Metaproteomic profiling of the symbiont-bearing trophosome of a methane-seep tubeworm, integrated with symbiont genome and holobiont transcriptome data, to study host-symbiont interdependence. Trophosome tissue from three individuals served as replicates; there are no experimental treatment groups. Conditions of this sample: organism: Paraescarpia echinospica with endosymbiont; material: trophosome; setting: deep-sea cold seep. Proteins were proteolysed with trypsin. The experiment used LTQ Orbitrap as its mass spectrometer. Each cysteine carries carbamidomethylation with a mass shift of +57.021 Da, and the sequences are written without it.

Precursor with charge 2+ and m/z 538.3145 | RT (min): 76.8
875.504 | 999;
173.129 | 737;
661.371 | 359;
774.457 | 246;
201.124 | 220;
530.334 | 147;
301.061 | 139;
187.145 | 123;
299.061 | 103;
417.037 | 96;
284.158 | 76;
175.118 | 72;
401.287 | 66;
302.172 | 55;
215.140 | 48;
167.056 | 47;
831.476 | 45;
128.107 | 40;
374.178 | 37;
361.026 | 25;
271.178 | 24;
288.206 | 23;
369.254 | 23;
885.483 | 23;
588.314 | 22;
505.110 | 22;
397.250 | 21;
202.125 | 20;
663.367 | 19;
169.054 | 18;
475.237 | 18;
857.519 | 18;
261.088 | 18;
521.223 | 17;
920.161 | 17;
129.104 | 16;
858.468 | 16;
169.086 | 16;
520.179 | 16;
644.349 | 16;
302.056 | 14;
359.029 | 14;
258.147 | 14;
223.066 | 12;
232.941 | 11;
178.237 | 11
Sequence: TVTLMELIR
Confidence: confident
Modified residues: none | Monoisotopic mass: 1074.6107 Da | Intensity explained: 80% | Bond coverage: 7 of 8 | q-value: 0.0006 | Observed mass: 1074.614 Da
Matched peaks: {"y1": 175.118, "y2": 288.206, "y3": 401.287, "y4": 530.334, "y5": 661.371, "y6": 774.457, "y7": 875.504, "b2": 201.124, "b3": 302.172, "y2-NH3": 271.178, "y5-NH3": 644.349, "y7-NH3": 858.468, "b3-H2O": 284.158, "b4-H2O": 397.250, "a2": 173.129, "TL-CO internal": 187.145, "TL internal": 215.140, "LME internal": 374.178, "b2+i": 202.125}